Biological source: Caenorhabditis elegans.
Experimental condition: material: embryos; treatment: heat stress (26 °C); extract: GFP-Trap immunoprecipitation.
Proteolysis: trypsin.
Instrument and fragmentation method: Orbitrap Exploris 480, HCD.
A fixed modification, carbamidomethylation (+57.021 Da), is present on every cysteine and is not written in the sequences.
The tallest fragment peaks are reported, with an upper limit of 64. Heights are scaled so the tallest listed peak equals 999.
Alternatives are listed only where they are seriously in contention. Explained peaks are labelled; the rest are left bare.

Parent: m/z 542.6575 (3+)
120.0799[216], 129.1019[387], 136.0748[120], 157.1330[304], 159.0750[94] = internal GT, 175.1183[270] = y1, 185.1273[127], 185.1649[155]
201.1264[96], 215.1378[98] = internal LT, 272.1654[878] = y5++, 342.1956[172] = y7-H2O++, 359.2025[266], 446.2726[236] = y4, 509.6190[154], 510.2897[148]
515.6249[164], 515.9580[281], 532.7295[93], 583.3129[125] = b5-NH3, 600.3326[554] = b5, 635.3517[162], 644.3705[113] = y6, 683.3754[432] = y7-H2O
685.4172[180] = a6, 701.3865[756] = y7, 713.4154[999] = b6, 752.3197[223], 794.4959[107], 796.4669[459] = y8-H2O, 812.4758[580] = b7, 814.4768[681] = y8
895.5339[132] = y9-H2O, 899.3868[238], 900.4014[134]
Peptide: KLTEQIVIGTPGITR (prob. 99%)
Chemical formula: C72H128N20O22
Calculated monoisotopic mass: 1624.9512 Da
Precursor mass error: -0.3 ppm
Cleavages seen: 8 of 14
Protein: RNA helicase (ddx-19, Q22308)
Species: Caenorhabditis elegans